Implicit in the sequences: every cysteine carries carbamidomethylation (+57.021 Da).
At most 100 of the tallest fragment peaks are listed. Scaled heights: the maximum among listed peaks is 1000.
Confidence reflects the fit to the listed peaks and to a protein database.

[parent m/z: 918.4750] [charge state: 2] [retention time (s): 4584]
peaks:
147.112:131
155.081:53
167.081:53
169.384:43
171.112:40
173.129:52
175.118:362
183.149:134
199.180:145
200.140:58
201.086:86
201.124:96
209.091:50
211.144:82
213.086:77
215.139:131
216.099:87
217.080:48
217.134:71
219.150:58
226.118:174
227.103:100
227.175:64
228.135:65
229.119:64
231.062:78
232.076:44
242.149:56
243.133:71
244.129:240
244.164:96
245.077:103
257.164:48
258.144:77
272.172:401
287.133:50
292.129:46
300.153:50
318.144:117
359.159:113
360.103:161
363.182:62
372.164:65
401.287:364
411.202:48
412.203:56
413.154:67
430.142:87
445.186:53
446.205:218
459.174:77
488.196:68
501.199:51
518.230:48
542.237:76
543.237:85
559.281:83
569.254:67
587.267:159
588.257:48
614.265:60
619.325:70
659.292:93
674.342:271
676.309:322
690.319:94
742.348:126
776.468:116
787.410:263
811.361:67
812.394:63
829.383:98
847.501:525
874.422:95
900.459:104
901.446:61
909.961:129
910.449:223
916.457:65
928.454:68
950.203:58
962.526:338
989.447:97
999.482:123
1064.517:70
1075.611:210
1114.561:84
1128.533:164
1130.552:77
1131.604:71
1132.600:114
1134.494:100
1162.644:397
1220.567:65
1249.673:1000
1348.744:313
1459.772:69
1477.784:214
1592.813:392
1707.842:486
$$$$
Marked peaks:
173.13	int SL-CO
175.12	y(1)
199.18	int LI-CO
201.12	int SL
217.08	int DE-CO
226.12	b(2)-H2O
227.10	b(2)-NH3
227.18	int LI
229.12	int EV
231.06	int N[Deamidated]D
244.13	b(2)
245.08	int DE
300.15	int LDA
359.16	b(3)
360.10	int N[Deamidated]DE
401.29	y(3)
459.17	int N[Deamidated]DEV
488.20	b(4)
569.25	b(5)-H2O
587.27	b(5)
776.47	y(6)
847.50	y(7)
874.42	b(8)
909.96	precursor-NH3++
962.53	y(8)
989.45	b(9)
1075.61	y(9)
1162.64	y(10)
1249.67	y(11)
1348.74	y(12)
1459.77	y(13)-H2O
1477.78	y(13)
1592.81	y(14)
1707.84	y(15)
Suggested sequence: KN[Deamidated]DEVSSLDAFLDLIR
How sure: 98%
Molecular formula: C80H130N20O29
Theoretical neutral mass: 1834.9313 Da
Precursor error: +2.3 ppm
Cleavages seen: 12 of 15
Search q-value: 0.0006
Source protein: Amino acid transporter (SLC1A2, A0A6J2BSZ7)
Residues: 165-180
Observed mass: 1834.935 Da
Residues whose order the peaks leave open: F11-D13

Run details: Material from Zalophus californianus was analysed. Proteomics of cerebrospinal fluid from stranded California sea lions to find candidate biomarkers of domoic acid toxicosis. Animals were grouped as acute toxicosis (n=8), chronic toxicosis (n=19) or no toxicosis (n=13), with 40 post-mortem CSF samples analysed label-free. Conditions of this sample: material: cerebrospinal fluid; setting: stranded animals in rehabilitation, collected post-mortem. Proteolysis was carried out with trypsin. MS instrument: Orbitrap Fusion Lumos.